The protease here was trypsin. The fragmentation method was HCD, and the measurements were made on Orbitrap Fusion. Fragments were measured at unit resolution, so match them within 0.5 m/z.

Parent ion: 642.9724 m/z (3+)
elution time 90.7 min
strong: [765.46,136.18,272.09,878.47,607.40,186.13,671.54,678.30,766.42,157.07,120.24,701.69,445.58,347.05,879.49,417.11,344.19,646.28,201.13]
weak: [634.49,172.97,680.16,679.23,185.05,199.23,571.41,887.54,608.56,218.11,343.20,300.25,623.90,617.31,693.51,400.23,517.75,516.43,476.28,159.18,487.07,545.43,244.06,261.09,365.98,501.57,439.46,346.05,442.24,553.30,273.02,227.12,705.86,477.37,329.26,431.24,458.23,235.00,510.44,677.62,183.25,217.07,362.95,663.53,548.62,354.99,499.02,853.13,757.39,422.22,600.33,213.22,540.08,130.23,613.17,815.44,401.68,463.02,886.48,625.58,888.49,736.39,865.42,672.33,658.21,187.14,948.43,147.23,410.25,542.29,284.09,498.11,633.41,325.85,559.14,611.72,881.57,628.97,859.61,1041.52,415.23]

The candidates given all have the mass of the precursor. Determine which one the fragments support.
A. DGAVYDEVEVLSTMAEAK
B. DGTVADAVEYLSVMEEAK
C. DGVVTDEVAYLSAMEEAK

DGVVTDEVAYLSAMEEAK, candidate C. Matched ions (b and y): 8 for A, 8 for B and 14 for C.

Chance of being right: 0.99
Fragment matches: [(136.18, "imm Y"), (147.23, "y1"), (172.97, "b2"), (186.13, "b4 2+"), (218.11, "y2"), (244.06, "a3"), (272.09, "b3"), (347.05, "y3"), (476.28, "y4"), (607.40, "y5"), (608.56, "y5 isotope"), (625.58, "b12 2+"), (678.30, "y6"), (765.46, "y7"), (766.42, "y7 isotope"), (815.44, "b8"), (878.47, "y8"), (879.49, "y8 isotope"), (886.48, "b9"), (1041.52, "y9")]